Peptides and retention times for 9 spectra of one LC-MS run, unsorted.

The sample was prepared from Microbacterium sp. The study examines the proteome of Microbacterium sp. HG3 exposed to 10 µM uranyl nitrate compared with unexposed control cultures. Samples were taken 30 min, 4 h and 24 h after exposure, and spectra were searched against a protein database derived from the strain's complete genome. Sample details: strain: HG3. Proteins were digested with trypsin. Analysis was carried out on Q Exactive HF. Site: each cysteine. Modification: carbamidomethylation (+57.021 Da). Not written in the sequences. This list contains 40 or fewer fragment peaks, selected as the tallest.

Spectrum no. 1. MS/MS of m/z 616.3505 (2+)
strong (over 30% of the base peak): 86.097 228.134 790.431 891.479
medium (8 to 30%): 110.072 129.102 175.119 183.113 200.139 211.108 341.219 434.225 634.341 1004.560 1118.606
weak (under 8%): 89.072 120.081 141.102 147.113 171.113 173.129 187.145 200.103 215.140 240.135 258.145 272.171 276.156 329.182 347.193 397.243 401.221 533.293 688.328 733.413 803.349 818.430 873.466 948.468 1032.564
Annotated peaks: imm(L/I) = 86.097; y1-H2O = 129.102; y1 = 147.113; internal LT-CO = 187.145; a2 = 200.139; b2-NH3 = 211.108; internal LT = 215.140; b2 = 228.134; y2-H2O = 258.145; y2 = 276.156; y3-H2O = 329.182; b3 = 341.219; y3 = 347.193; y4 = 434.225; y5 = 533.293; y6 = 634.341; y7 = 733.413; y8 = 790.431; y9-H2O = 873.466; y9 = 891.479; y10 = 1004.560; y11 = 1118.606
Peptide call: INLTGVTVSAEK, probability 99%
tR = 44.2 min

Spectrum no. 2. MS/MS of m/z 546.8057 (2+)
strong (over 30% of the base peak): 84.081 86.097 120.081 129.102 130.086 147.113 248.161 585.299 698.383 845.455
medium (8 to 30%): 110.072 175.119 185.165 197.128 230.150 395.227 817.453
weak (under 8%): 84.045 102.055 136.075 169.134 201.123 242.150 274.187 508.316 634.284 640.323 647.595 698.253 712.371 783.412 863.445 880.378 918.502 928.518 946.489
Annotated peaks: imm(E-H2O) = 84.045; imm(K-NH3) = 84.081; imm(L/I) = 86.097; imm(E) = 102.055; imm(F) = 120.081; y1-H2O = 129.102; y1-NH3 = 130.086; y1 = 147.113; y2-H2O = 230.150; y2 = 248.161; y3 = 395.227; y4 = 508.316; b5 = 585.299; b6 = 698.383; a7 = 817.453; b7 = 845.455; y8-H2O = 918.502; b8 = 946.489
Peptide call: REGLEIFTK, probability 99%
tR = 34.9 min

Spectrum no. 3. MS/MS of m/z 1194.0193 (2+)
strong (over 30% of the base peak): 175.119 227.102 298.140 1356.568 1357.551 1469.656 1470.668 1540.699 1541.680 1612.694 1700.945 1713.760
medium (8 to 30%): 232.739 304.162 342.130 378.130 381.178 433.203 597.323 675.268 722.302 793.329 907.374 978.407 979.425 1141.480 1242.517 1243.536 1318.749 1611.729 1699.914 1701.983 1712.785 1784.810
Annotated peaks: y1 = 175.119; internal PEA = 298.140; y2 = 304.162; internal DPE = 342.130; b3 = 378.130; y3 = 433.203; b6 = 675.268; y6 = 722.302; y7 = 793.329; y8 = 907.374; y9 = 978.407; y10 = 1141.480; y11 = 1242.517; y12 = 1356.568; y13 = 1469.656; y14 = 1540.699; y15 = 1611.729; y16 = 1712.785
Peptide call: FDDPEATAALNTYANASSDEER, probability 99%
tR = 67.8 min

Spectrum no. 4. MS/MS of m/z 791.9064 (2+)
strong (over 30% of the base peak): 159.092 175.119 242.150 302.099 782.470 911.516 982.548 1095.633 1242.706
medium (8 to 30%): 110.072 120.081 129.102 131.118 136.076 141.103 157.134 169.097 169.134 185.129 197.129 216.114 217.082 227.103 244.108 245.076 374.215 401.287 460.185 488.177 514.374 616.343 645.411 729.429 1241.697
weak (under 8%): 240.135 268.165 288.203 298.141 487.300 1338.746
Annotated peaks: imm(H) = 110.072; internal LA-CO = 157.134; imm(W) = 159.092; y1 = 175.119; internal LA = 185.129; internal GW-CO = 216.114; a2 = 217.082; internal GW = 244.108; b2 = 245.076; y2 = 288.203; b3 = 302.099; y3 = 401.287; a4 = 460.185; b4 = 488.177; y4 = 514.374; y5 = 645.411; y6 = 782.470; y7 = 911.516; y8 = 982.548; y9 = 1095.633; y11 = 1338.746
Peptide call: DEGWLAEHMLLIR, probability 99%
tR = 92.6 min

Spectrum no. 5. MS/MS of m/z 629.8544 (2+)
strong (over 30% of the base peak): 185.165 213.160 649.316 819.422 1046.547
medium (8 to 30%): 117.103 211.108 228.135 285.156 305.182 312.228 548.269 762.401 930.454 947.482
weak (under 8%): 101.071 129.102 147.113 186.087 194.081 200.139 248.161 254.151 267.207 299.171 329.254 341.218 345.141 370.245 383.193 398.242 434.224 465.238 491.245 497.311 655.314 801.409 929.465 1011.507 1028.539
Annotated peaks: imm(Q) = 101.071; y1-H2O = 129.102; y1 = 147.113; a2 = 185.165; internal QG = 186.087; internal VQ-CO = 200.139; b2 = 213.160; internal VQ = 228.135; y2 = 248.161; internal VQG = 285.156; internal QGI = 299.171; y3 = 305.182; b3 = 312.228; internal IVQ = 341.218; internal TGGE = 345.141; internal IVQG = 398.242; y4 = 434.224; y10-H2O++ = 465.238; y5 = 491.245; b5 = 497.311; y6 = 548.269; y7 = 649.316; y8 = 762.401; y9-H2O = 801.409; y9 = 819.422; y10-H2O = 929.465; y10-NH3 = 930.454; y10 = 947.482; y11-H2O = 1028.539; y11 = 1046.547
Peptide call: VIVQGITGGEGTK, probability 99%
tR = 28.8 min

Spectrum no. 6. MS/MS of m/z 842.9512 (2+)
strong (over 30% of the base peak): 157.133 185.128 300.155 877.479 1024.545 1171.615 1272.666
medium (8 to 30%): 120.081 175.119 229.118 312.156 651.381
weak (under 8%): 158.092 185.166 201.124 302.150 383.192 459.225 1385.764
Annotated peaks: imm(F) = 120.081; a2 = 157.133; y1-NH3 = 158.092; y1 = 175.119; b2 = 185.128; internal TV = 201.124; internal LD = 229.118; b3 = 300.155; y5 = 651.381; y7 = 877.479; y8 = 1024.545; y9 = 1171.615; y10 = 1272.666; y11 = 1385.764
Peptide call: ALDLTFFPELYTVR, probability 99%
tR = 114.2 min

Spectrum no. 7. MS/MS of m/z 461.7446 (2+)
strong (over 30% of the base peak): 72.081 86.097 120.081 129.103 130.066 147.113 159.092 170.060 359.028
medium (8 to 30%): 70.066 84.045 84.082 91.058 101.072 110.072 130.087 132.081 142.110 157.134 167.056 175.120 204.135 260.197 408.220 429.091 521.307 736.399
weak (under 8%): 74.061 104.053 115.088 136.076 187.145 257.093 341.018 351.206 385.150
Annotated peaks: imm(Q-NH3) = 84.045; imm(K-NH3) = 84.082; imm(L/I) = 86.097; imm(Q) = 101.072; imm(F) = 120.081; y1-H2O = 129.103; y1-NH3 = 130.087; y1 = 147.113; imm(W) = 159.092; y2 = 204.135; y3 = 351.206; b3-NH3 = 385.150; y4 = 408.220; y5 = 521.307; y7 = 736.399
Peptide call: WSQLGFGK, probability 99%
tR = 46.0 min

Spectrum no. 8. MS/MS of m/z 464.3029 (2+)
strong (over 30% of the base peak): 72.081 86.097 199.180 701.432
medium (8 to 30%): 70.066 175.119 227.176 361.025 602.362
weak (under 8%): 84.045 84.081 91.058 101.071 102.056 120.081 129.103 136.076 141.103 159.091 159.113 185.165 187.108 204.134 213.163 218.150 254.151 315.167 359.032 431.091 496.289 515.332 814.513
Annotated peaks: imm(V) = 72.081; imm(L/I) = 86.097; internal VS-CO = 159.113; y1 = 175.119; internal VS = 187.108; a2 = 199.180; b2 = 227.176; internal SLN = 315.167; y4 = 515.332; y5 = 602.362; y6 = 701.432; y7 = 814.513
Peptide call: LLVSLNIR, probability 99%
tR = 63.3 min

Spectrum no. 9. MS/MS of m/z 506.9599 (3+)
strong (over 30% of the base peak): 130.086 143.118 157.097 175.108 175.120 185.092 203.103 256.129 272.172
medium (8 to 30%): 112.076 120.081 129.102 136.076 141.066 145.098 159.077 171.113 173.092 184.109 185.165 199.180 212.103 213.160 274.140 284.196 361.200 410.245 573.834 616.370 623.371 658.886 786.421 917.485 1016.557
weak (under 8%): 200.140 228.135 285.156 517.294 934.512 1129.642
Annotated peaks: imm(F) = 120.081; internal AV-CO = 143.118; internal TA-CO = 145.098; internal AV = 171.113; internal TA = 173.092; a2 = 175.108; y1 = 175.120; b2-H2O = 185.092; internal VI-CO = 185.165; b2 = 203.103; internal VI = 213.160; b3-H2O = 256.129; b3 = 274.140; internal AVI = 284.196; y6++ = 410.245; y8++ = 517.294; y9++ = 573.834; y10++ = 623.371; y11++ = 658.886; y7-NH3 = 917.485; y7 = 934.512; y8-NH3 = 1016.557; y9-NH3 = 1129.642
Peptide call: TTAVIVDEFVLRR, probability 99%
tR = 65.6 min